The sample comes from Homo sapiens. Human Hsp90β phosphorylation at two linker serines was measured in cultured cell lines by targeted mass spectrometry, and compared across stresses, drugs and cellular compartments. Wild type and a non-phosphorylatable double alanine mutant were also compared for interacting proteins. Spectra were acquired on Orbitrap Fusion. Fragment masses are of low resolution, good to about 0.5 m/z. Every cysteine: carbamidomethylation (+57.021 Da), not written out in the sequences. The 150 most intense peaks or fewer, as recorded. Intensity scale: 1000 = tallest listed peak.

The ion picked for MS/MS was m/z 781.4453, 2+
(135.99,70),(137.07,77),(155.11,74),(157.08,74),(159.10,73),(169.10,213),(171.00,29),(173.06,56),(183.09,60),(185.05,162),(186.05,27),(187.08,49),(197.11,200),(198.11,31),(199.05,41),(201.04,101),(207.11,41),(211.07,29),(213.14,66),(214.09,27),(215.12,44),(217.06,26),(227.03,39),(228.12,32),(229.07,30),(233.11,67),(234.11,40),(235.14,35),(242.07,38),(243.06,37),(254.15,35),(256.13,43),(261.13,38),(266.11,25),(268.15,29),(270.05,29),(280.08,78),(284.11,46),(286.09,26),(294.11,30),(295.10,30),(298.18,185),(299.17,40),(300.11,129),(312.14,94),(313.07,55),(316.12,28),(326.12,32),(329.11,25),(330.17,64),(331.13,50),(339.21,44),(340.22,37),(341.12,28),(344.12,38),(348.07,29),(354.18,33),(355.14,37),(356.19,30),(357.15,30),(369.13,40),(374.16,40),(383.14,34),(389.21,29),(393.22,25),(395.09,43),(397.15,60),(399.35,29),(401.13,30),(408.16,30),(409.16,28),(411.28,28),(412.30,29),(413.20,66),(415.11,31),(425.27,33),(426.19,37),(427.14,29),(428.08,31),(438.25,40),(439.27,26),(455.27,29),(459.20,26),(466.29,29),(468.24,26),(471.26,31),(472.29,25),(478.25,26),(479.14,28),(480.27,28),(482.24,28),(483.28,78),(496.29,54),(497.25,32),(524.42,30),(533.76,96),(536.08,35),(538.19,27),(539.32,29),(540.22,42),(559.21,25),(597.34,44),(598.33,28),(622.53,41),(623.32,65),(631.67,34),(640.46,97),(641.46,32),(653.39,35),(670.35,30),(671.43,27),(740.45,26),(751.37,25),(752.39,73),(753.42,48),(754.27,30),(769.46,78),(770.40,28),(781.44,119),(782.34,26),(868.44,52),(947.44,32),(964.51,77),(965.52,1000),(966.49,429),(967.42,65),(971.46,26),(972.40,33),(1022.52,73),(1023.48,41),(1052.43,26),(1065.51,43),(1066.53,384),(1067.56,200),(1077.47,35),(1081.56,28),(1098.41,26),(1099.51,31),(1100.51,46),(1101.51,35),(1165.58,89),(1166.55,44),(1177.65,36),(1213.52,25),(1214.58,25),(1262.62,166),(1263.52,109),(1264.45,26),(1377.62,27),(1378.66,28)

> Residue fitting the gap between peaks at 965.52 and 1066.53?
A difference of 101.01 is observed; it matches threonine (T), residue mass 101.05.

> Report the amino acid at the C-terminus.
Residue: arginine (R).

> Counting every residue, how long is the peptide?
A total of 14 residues.

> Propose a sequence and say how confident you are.
LADPVTPVETILQR[Label:13C(6)15N(4)]
Confidence: 99%

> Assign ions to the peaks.
157.08 a_2+
185.05 y_1+ or b_2+
295.10 y_2-H2O+
300.11 b_3+
369.13 a_4+
397.15 b_4+
408.16 y_3-H2O+
426.19 y_3+
468.24 a_5+
478.25 b_5-H2O+
496.29 b_5+
533.76 y_9++
539.32 y_4+
597.34 b_6+
640.46 y_5+
641.46 y_5+ M+1
751.37 y_6-H2O+
752.39 y_6-NH3+
769.46 y_6+
770.40 y_6+ M+1
868.44 y_7+
947.44 y_8-H2O+
965.52 y_8+
966.49 y_8+ M+1
1066.53 y_9+
1067.56 y_9+ M+1
1165.58 y_10+
1166.55 y_10+ M+1
1262.62 y_11+
1263.52 y_11+ M+1

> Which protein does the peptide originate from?
Guanine nucleotide-binding protein-like 3-like protein (GNL3L, Q9NVN8), residues 328 to 341.

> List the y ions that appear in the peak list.
y3, y4, y5, y6, y7, y8, y9, y10 and y11.